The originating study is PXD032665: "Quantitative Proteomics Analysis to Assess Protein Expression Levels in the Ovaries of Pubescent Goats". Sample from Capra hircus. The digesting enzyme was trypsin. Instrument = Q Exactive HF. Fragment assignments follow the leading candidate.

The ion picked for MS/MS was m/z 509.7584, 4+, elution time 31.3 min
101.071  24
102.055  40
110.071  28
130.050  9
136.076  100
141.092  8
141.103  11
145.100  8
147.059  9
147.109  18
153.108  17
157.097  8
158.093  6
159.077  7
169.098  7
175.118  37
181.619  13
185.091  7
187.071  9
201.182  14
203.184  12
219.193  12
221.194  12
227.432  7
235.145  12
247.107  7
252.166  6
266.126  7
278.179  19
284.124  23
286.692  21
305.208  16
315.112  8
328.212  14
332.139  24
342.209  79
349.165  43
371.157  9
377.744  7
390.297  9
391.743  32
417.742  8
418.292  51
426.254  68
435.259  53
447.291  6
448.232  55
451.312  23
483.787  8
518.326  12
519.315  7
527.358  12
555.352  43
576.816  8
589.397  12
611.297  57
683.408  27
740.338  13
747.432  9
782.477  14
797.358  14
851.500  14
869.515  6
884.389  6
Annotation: 101.07 [Imm-Q] | 102.06 [Imm-E] | 110.07 [Imm-H] | 136.08 [Imm-Y] | 141.10 [int. PA-CO] | 157.10 [int. SP-CO] | 158.09 [y1-NH3] | 159.08 [int. AD-CO] | 169.10 [int. PA] | 175.12 [y1] | 185.09 [int. SP] | 187.07 [int. AD] | 278.18 [b2++] | 284.12 [int. PAD] | 332.14 [y2-NH3] | 342.21 [b3++] | 349.17 [y2] | 371.16 [int. SPAD] | 390.30 [a1] | 391.74 [b4++] | 418.29 [b1] | 426.25 [b5-H2O++] | 435.26 [b5++] | 448.23 [y3] | 483.79 [b6++] | 527.36 [a2] | 555.35 [b2] | 576.82 [b8++] | 611.30 [y4] | 683.41 [b3] | 740.34 [y5] | 782.48 [b4] | 797.36 [y6] | 851.50 [b5-H2O] | 869.52 [b5] | 884.39 [y7]
Likeliest peptide: [iTRAQ8plex]-LHQVSPADSGEYVC[Propionamide]R, highly likely, 90%
Theoretical neutral mass: 2035.0100 Da | Precursor mass error: -2.7 ppm | Intensity explained: 76% | Measured neutral mass: 2035.004 Da | Stretches of unproven order: A7-D8